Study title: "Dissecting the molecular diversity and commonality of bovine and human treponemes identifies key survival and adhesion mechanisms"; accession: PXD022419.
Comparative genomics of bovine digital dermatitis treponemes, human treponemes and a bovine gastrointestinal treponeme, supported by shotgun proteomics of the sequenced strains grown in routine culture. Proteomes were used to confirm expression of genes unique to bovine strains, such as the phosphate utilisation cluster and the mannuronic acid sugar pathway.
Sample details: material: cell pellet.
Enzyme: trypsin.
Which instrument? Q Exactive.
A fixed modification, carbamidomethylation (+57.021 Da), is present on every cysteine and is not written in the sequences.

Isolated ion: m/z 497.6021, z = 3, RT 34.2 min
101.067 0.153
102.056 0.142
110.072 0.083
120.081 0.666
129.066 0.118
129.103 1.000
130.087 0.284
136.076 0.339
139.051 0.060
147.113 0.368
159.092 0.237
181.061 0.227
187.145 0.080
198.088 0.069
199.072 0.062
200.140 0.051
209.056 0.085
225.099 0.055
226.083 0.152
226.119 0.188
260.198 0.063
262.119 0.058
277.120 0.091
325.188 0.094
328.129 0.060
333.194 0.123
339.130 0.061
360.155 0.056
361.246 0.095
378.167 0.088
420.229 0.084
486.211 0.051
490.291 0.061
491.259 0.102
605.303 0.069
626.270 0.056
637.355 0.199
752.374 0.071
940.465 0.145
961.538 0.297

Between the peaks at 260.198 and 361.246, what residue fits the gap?
A gap of 101.048 fits threonine (T), residue mass 101.048.

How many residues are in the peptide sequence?
Residue count: 13.

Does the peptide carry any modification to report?
No modification to report.

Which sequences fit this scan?
ENSAKPQVFETIK
Assignment confidence: 99%

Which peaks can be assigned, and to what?
147.113 → y(1)
260.198 → y(2)
361.246 → y(3)
490.291 → y(4)
637.355 → y(5)
961.538 → y(8)
129.103 → y(1)-H2O
130.087 → y(1)-NH3
226.083 → b(2)-H2O
102.056 → a(1)
325.188 → int(PQV)
360.155 → int(FET-H2O)
378.167 → int(FET)
120.081 → F immonium

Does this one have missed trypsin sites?
None were missed.

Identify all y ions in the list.
y1, y2, y3, y4, y5 and y8.

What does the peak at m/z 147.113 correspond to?
The signal at m/z 147.113 corresponds to y(1), namely the last residue (K), charge 1+.

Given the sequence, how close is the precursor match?
m/z (calc) = 497.5998; error = +4.6 ppm.